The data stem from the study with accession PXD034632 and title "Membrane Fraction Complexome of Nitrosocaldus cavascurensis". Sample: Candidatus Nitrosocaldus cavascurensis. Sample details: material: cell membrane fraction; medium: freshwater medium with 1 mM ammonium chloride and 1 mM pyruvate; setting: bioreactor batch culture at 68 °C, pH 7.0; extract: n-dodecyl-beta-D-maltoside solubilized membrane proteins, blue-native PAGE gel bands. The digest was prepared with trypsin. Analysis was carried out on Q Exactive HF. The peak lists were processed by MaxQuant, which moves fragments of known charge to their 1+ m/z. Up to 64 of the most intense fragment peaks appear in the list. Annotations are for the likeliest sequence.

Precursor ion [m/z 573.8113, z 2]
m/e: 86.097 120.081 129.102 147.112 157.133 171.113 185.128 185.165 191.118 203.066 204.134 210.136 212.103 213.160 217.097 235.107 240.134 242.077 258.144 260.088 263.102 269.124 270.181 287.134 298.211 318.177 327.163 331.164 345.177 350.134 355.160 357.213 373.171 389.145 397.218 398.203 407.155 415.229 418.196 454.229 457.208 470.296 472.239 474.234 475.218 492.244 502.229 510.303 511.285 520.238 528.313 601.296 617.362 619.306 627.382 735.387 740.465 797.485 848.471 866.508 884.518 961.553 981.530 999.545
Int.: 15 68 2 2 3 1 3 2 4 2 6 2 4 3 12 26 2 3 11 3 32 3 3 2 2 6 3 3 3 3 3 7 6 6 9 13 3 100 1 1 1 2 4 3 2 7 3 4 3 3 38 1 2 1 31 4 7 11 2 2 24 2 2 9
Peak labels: {"y1 +K": 147.112, "y2 +G": 204.134, "y3 +N": 318.177, "y4 +P": 415.229, "y5 +L": 528.313, "y6 +V": 627.382, "y7 +L": 740.465, "y8 +G": 797.485, "y9 +S": 884.518, "y10 +D": 999.545, "b2 +FD": 263.102, "b3 +S": 350.134, "b4 +G": 407.155, "b5 +L": 520.238, "b6 +V": 619.306, "y1-H2O": 129.102, "y4-H2O": 397.218, "y4-NH3": 398.203, "y5-NH3": 511.285, "y9-H2O": 866.508, "y10-H2O": 981.530, "b4-H2O": 389.145, "b5-H2O": 502.229, "b6-H2O": 601.296, "a2": 235.107, "a5": 492.244, "internal GL": 171.113, "internal LV-CO": 185.165, "internal DS": 203.066, "internal PN": 212.103, "internal LV": 213.160, "internal SGL-H2O": 240.134, "internal DSG-H2O": 242.077, "internal SGL": 258.144, "internal DSG": 260.088, "internal PNG": 269.124, "internal GLV": 270.181, "internal SGLV": 357.213, "internal DSGL": 373.171, "imm. L/I": 86.097, "imm. F": 120.081}
Peptide: FDSGLVLPNGK
Assignment confidence: 99%
Modifications: none
Molecular formula: C52H83N13O16
Monoisotopic mass: 1145.6081 Da
Mass error: -0.0 ppm
Protein match: Cupredoxin (NCAV_1650, A0A2K5AT37)
Precursor neutral mass: 1145.608 Da